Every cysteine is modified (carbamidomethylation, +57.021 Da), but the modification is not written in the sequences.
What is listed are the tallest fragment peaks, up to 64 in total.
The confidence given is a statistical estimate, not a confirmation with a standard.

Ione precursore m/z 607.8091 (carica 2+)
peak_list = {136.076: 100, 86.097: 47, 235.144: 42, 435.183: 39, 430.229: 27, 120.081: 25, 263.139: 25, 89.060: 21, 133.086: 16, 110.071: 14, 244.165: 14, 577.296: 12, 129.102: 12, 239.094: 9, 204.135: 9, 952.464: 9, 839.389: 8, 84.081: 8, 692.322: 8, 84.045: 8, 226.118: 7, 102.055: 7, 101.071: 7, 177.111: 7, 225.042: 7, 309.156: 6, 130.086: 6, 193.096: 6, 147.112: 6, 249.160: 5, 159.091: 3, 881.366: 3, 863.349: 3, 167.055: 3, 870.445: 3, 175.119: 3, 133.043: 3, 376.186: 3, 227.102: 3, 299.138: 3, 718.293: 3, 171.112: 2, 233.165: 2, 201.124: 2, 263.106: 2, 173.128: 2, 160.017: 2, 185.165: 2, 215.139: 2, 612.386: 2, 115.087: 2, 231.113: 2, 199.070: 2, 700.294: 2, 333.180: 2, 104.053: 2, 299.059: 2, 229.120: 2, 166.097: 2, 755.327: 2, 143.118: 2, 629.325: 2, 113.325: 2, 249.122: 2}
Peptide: VYLFDFPEGK
Reliability: confident, 99%
PTMs: none
Formula: C60H83N11O16
Precursor mass error: +1.4 ppm
Matched intensity: 61%
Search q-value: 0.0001
From protein: Semaphorin-7A (SEMA7A, O75326)
Residues: 95-104
Species: Homo sapiens
Assignments: {"136.076": "immonium Y", "86.097": "immonium L/I", "235.144": "a2", "430.229": "y4", "120.081": "immonium F", "263.139": "b2", "577.296": "y5", "129.102": "y1-H2O", "204.135": "y2", "952.464": "y8", "839.389": "y7", "84.081": "immonium K-NH3", "692.322": "y6", "84.045": "immonium E-H2O", "102.055": "immonium E", "130.086": "y1-NH3", "147.112": "y1", "376.186": "LFD internal", "227.102": "PE internal", "333.180": "y3"}

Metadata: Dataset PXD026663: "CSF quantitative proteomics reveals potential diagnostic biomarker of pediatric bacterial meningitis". Species: Homo sapiens. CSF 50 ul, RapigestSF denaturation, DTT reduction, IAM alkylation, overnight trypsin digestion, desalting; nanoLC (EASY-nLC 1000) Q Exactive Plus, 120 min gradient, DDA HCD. Conditions of this sample: material: cerebrospinal fluid. Enzymatic digestion was performed using trypsin. The software merged each recognised isotope cluster into one peak at charge 1.